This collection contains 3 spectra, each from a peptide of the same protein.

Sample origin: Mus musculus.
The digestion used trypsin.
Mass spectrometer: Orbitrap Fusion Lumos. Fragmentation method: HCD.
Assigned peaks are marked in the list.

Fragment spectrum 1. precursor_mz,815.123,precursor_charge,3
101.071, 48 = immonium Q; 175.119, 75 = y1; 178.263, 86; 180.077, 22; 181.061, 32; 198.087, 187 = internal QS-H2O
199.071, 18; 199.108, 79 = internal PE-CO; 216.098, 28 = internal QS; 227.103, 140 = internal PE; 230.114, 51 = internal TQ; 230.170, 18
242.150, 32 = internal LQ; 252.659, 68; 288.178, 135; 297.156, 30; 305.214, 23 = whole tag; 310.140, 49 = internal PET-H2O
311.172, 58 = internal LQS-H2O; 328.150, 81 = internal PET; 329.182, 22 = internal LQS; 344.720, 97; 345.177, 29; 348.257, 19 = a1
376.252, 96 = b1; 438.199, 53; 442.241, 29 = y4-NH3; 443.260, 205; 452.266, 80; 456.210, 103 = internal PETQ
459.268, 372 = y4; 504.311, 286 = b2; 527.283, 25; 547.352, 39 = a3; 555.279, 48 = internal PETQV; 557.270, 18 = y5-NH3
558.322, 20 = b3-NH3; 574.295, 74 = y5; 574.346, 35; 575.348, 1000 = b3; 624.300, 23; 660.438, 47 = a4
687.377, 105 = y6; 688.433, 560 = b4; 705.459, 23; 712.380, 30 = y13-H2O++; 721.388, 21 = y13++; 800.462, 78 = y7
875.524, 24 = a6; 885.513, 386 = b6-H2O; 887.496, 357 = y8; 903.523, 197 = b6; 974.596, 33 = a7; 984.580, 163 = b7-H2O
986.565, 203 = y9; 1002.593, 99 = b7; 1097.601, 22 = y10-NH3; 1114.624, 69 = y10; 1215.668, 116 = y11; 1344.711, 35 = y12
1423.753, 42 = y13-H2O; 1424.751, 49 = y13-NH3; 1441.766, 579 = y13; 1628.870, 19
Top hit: [+304.2071]-AQALQSVPETQVSILDNGLR
ID confidence: 99%

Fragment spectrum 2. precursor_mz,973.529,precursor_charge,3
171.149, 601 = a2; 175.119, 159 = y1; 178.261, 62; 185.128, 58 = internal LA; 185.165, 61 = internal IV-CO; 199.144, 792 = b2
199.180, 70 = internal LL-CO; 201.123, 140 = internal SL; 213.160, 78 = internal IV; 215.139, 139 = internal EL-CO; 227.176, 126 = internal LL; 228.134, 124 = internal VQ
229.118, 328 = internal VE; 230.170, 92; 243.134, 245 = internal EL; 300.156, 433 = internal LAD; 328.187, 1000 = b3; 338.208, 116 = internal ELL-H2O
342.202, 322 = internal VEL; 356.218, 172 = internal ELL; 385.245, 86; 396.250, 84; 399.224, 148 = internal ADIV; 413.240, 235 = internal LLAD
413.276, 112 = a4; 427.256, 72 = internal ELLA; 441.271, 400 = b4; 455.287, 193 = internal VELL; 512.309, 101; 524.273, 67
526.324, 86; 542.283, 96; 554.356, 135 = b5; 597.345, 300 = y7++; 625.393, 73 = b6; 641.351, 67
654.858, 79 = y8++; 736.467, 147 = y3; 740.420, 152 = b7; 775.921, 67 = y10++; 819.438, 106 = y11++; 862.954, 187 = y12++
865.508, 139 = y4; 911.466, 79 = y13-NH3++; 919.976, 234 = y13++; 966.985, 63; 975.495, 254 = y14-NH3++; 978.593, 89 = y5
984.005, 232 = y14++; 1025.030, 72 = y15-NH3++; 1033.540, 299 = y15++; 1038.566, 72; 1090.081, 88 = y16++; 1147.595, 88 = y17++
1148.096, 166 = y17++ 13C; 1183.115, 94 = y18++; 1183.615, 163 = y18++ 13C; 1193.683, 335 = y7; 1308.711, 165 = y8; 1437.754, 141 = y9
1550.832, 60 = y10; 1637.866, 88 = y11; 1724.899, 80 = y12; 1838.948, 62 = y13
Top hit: VVELLADIVQNSSLEDSQIEK[+304.2071]ER
ID confidence: 99%

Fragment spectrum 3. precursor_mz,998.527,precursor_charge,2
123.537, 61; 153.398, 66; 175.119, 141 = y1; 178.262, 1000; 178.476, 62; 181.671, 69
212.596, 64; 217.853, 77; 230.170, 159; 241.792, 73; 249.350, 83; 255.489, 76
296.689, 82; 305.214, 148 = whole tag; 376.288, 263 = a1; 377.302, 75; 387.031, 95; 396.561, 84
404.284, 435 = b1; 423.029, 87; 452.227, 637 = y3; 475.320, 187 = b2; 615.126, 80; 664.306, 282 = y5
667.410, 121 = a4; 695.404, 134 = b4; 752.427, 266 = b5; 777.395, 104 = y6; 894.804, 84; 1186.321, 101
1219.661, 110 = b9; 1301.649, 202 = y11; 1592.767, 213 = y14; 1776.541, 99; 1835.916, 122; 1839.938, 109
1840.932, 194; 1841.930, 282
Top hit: [+304.2071]-VAGYGPIEQLPDYNR
ID confidence: 99%

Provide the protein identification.
Cytochrome b-c1 complex subunit 1, mitochondrial (Uqcrc1, Q9CZ13).

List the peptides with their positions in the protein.
AQALQSVPETQVSILDNGLR (39-58), VVELLADIVQNSSLEDSQIEKER (143-165), VAGYGPIEQLPDYNR (456-470).

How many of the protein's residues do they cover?
58 of 480 residues; coverage 12%.